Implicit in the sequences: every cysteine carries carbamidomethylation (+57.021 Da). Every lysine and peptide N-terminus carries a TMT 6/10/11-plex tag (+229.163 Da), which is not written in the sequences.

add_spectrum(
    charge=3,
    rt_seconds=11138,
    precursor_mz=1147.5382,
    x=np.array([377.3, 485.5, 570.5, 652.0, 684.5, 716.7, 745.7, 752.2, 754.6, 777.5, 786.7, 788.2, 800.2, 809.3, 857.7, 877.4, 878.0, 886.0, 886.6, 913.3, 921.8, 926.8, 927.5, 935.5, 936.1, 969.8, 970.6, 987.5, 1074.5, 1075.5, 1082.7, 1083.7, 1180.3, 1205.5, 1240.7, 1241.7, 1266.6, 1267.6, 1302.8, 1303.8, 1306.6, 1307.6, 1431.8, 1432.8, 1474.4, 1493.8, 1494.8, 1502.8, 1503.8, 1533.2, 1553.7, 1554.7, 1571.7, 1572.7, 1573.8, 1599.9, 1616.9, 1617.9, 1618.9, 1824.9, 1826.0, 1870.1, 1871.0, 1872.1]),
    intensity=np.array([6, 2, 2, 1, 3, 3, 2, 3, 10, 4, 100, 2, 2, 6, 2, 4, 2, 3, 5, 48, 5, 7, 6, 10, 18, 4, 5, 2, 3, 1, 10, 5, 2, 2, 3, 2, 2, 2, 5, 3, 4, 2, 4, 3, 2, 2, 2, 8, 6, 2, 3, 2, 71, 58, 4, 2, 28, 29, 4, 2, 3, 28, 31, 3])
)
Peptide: FPPLGGGGGIGYEANPGVPPATMSGSM(ox)MGSDMR
Conf.: outside chance
Other contenders: FPPLGGGGGIGYEANPGVPPATMSGSMM(ox)GSDMR, outside chance; FPPLGGGGGIGYEANPGVPPATMSGSMMGSDM(ox)R, outside chance
Organism: Homo sapiens
Interpreted peaks for the leading candidate: y(10) (1074.5), y(11) (1205.5), y(12) (1306.6), y(15) (1571.7), y(15)²⁺ (786.7), y(18) (1824.9), y(18)²⁺ (913.3), y(23)²⁺ (1180.3), b(1) (377.3), b(4) (684.5), b(10) (1082.7), b(12) (1302.8), b(13) (1431.8), b(14) (1502.8), b(15) (1616.9), b(17)²⁺ (886.0), b(18) (1870.1), b(18)²⁺ (935.5), y(15)-H2O (1553.7), y(10) isotope (1075.5), b(10) isotope (1083.7), b(12) isotope (1303.8), y(12) isotope (1307.6), b(13) isotope (1432.8), b(14) isotope (1503.8), y(15) isotope (1572.7), b(15) isotope (1617.9), b(18) isotope (1871.0)

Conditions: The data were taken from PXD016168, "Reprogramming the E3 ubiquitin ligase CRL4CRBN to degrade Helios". The specimen is from Homo sapiens. Sample details: run type: fraction series; strain: Jurkat; material: cells; health: T-cell acute lymphoblastic leukemia cell line; time: 4 hours; tmt channels: vehicle (DMSO) x3, ALV1 1 µM, ALV2 1 µM; fraction: 16. The digestion used trypsin. MS instrument: Orbitrap Fusion Lumos | fragmentation: CID. MS2 resolution: low (0.5 m/z tolerance).